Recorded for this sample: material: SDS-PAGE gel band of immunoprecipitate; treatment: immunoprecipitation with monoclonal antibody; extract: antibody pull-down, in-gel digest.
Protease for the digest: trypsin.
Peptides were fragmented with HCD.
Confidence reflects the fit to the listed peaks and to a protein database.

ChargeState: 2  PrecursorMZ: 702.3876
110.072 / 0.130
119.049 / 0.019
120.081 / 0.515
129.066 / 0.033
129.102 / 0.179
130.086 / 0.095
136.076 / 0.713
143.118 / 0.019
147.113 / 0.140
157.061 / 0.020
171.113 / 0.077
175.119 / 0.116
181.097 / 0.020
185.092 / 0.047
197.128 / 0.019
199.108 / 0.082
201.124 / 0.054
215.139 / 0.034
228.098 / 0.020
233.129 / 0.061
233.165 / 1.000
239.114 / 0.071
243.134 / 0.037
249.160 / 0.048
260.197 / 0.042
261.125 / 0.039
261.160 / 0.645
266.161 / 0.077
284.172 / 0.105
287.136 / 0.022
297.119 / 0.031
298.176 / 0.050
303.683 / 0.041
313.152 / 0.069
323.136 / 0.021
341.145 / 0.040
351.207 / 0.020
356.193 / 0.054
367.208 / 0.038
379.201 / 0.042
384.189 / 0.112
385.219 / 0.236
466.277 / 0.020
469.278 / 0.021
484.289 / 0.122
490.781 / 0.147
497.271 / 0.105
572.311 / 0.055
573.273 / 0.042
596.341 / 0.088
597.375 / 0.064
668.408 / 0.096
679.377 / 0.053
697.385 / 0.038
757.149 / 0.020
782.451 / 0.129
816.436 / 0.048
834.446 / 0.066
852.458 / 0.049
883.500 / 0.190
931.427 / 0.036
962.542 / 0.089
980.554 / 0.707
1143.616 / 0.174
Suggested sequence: FLYPTNALVTHK (firm)
PTMs: none; Error: -0.2 ppm; Share of listed intensity explained: 85%; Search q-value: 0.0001; Protein match: CDK5 and ABL1 enzyme substrate 2 (CABLES2, Q9BTV7); Location: 245-256; Species: Homo sapiens; Neutral mass: 1402.761 Da
Peak identities: 147.113 (y1+) | 284.172 (y2+) | 385.219 (y3+) | 484.289 (y4+) | 597.375 (y5+) | 668.408 (y6+) | 782.451 (y7+) | 883.500 (y8+) | 980.554 (y9+) | 490.781 (y9++) | 1143.616 (y10+) | 572.311 (y10++) | 261.160 (b2+) | 129.102 (y1-H2O+) | 130.086 (y1-NH3+) | 266.161 (y2-H2O+) | 367.208 (y3-H2O+) | 466.277 (y4-H2O+) | 962.542 (y9-H2O+) | 233.165 (a2+) | 171.113 (internal-PT-CO) | 181.097 (internal-PT-H2O) | 199.108 (internal-PT) | 201.124 (internal-VT) | 233.129 (internal-YP-CO) | 239.114 (internal-TH) | 261.125 (internal-YP) | 287.136 (internal-TNA) | 313.152 (internal-PTN) | 384.189 (internal-PTNA) | 497.271 (internal-PTNAL) | 596.341 (internal-PTNALV) | 110.072 (imm H) | 120.081 (imm F) | 136.076 (imm Y)